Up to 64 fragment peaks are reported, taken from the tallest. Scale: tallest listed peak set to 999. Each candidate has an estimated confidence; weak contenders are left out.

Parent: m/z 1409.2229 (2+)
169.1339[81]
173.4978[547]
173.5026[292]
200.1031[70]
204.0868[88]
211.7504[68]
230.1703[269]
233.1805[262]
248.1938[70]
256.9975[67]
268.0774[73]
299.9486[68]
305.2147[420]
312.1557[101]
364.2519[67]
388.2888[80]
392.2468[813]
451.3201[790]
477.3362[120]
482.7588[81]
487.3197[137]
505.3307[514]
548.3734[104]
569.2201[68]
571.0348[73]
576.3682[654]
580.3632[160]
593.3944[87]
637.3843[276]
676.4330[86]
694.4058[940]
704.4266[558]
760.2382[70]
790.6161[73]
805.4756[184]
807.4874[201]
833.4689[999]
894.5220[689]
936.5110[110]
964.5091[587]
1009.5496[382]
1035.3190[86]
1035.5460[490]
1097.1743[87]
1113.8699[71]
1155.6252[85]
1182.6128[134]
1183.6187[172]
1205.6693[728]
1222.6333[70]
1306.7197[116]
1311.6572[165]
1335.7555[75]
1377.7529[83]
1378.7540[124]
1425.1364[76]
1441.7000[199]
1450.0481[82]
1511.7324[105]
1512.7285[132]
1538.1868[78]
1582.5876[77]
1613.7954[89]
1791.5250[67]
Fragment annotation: y1 +K[+304.2071] at 451.3201 | y2 +E at 580.3632 | y3 +G at 637.3843 | y4 +G at 694.4058 | y5 +L at 807.4874 | y6 +S at 894.5220 | y7 +D at 1009.5496 | y9 +PV at 1205.6693 | y10 +T at 1306.7197 | y11 +A at 1377.7529 | b1 +[+304.2071]-S at 392.2468 | b2 +L at 505.3307 | b3 +A at 576.3682 | b4 +Q at 704.4266 | b5 +E at 833.4689 | b6 +M at 964.5091 | b7 +A at 1035.5460 | b8 +F at 1182.6128 | b9 +E at 1311.6572 | b11 +EA at 1511.7324 | b2-H2O at 487.3197 | a1 at 364.2519 | a2 at 477.3362 | a3 at 548.3734 | a4 at 676.4330 | a5 at 805.4756 | a6 at 936.5110 | int(AQ) at 200.1031 | int(PVD) at 312.1557 | tag ion at 305.2147 | b8 isotope at 1183.6187 | y11 isotope at 1378.7540 | b11 isotope at 1512.7285
Proposed peptides:
  [+304.2071]-SLAQEMAFEEATPVDSLGGEK[+304.2071]	firm
Theoretical neutral mass: 2816.4399 Da
Precursor error: -3.1 ppm
Intensity explained: 76%
Cleavages seen: 19 of 20
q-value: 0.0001
Neutral mass: 2816.431 Da
Residues whose order the peaks leave open: P13-V14

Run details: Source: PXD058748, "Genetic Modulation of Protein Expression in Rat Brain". The analysed material came from Rattus norvegicus. Conditions of this sample: material: whole brain. The peptides come from proteins digested with trypsin. The instrument in this experiment was Orbitrap Fusion; ions were fragmented by HCD.